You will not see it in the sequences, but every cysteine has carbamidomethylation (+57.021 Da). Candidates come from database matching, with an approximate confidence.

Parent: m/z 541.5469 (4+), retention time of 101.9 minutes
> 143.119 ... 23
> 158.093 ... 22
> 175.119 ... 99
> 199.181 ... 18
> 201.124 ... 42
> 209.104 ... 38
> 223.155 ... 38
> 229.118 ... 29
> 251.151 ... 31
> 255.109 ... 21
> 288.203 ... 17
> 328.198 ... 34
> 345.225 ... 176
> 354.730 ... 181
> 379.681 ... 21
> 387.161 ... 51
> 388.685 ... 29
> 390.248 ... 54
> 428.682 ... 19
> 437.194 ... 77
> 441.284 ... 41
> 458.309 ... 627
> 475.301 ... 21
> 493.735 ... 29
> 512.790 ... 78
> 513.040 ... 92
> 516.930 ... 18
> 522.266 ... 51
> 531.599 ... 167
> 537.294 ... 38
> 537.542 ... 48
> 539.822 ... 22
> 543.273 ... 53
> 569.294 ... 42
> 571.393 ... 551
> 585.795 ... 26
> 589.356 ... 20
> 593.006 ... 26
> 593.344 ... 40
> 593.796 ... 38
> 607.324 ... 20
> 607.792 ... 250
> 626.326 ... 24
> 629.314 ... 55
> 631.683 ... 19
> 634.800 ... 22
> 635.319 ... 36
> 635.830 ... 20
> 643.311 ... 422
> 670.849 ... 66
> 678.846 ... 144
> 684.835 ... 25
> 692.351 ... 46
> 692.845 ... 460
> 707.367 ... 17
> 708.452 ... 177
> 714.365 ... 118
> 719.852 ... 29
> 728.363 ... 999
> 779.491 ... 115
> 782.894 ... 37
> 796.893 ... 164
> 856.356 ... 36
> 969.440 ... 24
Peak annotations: {"175.119": "y1 +R", "288.203": "y2 +I", "345.225": "y3 +G", "458.309": "y4 +L", "571.393": "y5 +I", "708.452": "y6 +H", "354.730": "y6^2", "779.491": "y7 +A", "390.248": "y7^2", "475.301": "y9^2 +AV", "539.822": "y10^2 +E", "589.356": "y11^2 +V", "593.006": "y16^3", "512.790": "y18^4 +RD", "387.161": "b3 +DRD", "379.681": "b6^2 +SQR", "437.194": "b7^2 +D", "493.735": "b8^2 +L", "543.273": "b9^2 +V", "607.792": "b10^2 +E", "643.311": "b11^2 +A", "692.845": "b12^2 +V", "728.363": "b13^2 +A", "796.893": "b14^2 +H", "531.599": "b14^3", "569.294": "b15^3 +I", "158.093": "y1-NH3", "328.198": "y3-NH3", "441.284": "y4-NH3", "255.109": "b2-NH3", "856.356": "b7-NH3", "428.682": "b7-NH3^2", "969.440": "b8-NH3", "634.800": "b11-NH3^2", "719.852": "b13-NH3^2", "537.294": "precursor-NH3^4", "201.124": "internal-DL-CO", "209.104": "internal-AH", "223.155": "internal-HI-CO", "229.118": "internal-DL", "251.151": "internal-HI", "513.040": "y18^4+i", "537.542": "precursor-NH3^4+i", "593.344": "y16^3+i"}
Top candidate: DRDSQRDLVEAVAHILGIR 0.99
Modifications: none | Calculated mass: 2162.1556 Da | Error: +1.3 ppm | Intensity explained: 87% | Source protein: Fatty acid synthase (FASN, P49327) | Location: 2120-2138 | Taxon: Homo sapiens

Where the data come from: Sample source (organism): Homo sapiens. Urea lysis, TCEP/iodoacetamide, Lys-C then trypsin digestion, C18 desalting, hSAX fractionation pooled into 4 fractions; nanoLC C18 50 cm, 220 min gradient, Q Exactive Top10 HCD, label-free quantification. The sample: strain: NB4; material: cells; medium: RPMI-1640; method: label-free nanoLC-MS/MS, Q Exactive, Top10 HCD. Digestion: trypsin. Tandem mass spectra were obtained by HCD.